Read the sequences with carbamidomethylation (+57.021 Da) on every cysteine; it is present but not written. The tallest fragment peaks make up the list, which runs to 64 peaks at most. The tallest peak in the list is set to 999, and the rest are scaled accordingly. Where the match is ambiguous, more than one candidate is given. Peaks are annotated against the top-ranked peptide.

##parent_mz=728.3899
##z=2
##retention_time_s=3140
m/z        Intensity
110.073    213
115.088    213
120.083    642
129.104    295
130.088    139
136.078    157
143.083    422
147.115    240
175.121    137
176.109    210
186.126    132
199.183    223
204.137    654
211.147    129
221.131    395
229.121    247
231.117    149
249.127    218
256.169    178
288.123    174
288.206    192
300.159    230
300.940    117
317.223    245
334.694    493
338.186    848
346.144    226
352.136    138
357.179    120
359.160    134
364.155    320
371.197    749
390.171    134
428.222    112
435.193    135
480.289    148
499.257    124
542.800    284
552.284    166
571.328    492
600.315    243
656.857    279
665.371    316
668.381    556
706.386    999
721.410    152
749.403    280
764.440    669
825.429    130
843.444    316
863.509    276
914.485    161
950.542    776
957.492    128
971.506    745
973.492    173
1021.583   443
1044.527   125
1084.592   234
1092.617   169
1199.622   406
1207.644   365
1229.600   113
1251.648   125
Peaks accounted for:
F immonium	120.083
Y immonium	136.078
y_1+	175.121
a_2+	221.131
b_2-H2O+	231.117
b_2+	249.127
int. TDA	288.123
y_2+	338.186
b_3-H2O+	346.144
int. TDAA	359.160
b_3+	364.155
b_4+	435.193
y_4+	552.284
y_5+	665.371
y_6+	764.440
y_7+	863.509
y_8+	950.542
y_9+	1021.583
y_10+	1092.617
y_11+	1207.644
Candidate sequences:
1) FTDAASVVIVDYR, probability 99%
Mods: none
Precursor error: +17.0 ppm
Explained intensity: 36%
Bonds covered: 10 of 12
Protein: Large ribosomal subunit protein uL10 (rplJ, A0AAW9JVB0)
Order not fixed by the main ion series: F1-T2, V10-D11

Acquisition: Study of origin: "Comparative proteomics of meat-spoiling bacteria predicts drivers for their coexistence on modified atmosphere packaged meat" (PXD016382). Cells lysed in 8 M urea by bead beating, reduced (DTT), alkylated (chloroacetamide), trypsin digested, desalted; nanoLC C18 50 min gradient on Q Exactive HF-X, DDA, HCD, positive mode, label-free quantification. Experimental condition: material: bacterial cells; medium: meat simulation medium; time: exponential growth phase. The protease used was trypsin. MS2 spectra: HCD, acquired on Q Exactive HF-X.